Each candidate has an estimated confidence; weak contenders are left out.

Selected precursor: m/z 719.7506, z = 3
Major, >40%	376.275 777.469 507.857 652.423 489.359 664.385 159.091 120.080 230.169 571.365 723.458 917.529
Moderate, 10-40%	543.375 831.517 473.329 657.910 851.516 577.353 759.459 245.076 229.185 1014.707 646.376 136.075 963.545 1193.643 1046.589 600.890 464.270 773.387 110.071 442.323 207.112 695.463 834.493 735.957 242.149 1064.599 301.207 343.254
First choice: (tmt)-AYLSIWTELQAYIK(tmt) (prob. 99%)
Chemical formula: C98[13C]8H163N19[15N]2O26
Theoretical neutral mass: 2156.2287 Da
Precursor error: +0.6 ppm
Bond coverage: 13 of 13
Protein: Adenylyl cyclase-associated protein 1 (Cap1, P40124)
Taxon: Mus musculus
Measured neutral mass: 2156.230 Da
Assigned peaks:
  136.08 immonium Y
  159.09 immonium W
  230.17 cleaved tag
  242.15 LQ internal
  301.21 b1
  376.28 y1
  464.27 b2
  489.36 y2
  577.35 b3
  646.38 b4-18
  652.42 y3
  664.39 b4
  723.46 y4
  759.46 b5-18
  777.47 b5
  834.49 y5-17
  851.52 y5
  963.55 b6
  1046.59 b7-18
  1064.60 b7
  1193.64 b8

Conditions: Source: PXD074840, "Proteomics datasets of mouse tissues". Origin (species): Mus musculus. Experimental condition: strain: C57BL/6N; sex: male and female mixed in TMT set. Digestion enzyme: trypsin. The peptide ions were fragmented by HCD; the mass spectrometer was Orbitrap Exploris 240.